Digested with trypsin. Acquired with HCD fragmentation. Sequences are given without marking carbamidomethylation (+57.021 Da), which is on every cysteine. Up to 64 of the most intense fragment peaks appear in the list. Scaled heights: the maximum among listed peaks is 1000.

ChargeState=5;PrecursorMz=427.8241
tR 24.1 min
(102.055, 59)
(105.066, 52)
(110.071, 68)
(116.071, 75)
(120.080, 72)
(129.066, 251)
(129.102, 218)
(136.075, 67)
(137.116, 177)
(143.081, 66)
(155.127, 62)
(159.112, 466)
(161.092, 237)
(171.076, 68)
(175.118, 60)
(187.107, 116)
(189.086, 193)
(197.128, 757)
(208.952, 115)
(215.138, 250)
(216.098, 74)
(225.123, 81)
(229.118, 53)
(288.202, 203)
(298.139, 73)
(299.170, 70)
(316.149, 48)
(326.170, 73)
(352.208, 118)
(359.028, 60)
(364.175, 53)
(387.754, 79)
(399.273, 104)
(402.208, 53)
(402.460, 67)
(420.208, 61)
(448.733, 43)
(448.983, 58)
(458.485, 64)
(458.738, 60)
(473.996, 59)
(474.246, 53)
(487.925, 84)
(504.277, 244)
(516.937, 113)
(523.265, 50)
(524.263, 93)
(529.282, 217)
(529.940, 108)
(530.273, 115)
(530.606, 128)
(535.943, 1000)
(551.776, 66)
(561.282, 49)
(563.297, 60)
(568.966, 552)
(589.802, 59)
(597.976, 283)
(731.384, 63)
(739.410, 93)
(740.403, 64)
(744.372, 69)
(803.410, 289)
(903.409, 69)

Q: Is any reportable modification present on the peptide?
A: No, none.

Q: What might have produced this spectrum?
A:
1. EITSVGSSKREEEAKSELR, 99%

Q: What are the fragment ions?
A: 102.06 a1+; 159.11 internal SV-CO; 161.09 internal TS-CO; 171.08 internal TS-H2O; 175.12 y1+; 187.11 internal SV; 189.09 internal TS; 215.14 a2+; 225.12 b2-H2O+; 288.20 y2+; 326.17 b3-H2O+; 352.21 y6++; 487.93 y12+++; 504.28 y4+; 516.94 y13+++; 535.94 y14+++; 568.97 y15+++; 597.98 y16+++; 731.38 y12++; 803.41 y14++

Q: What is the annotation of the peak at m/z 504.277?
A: The peak at m/z 504.277 is assigned to y4+, which represents the last 4 residues (SELR), charge 1+.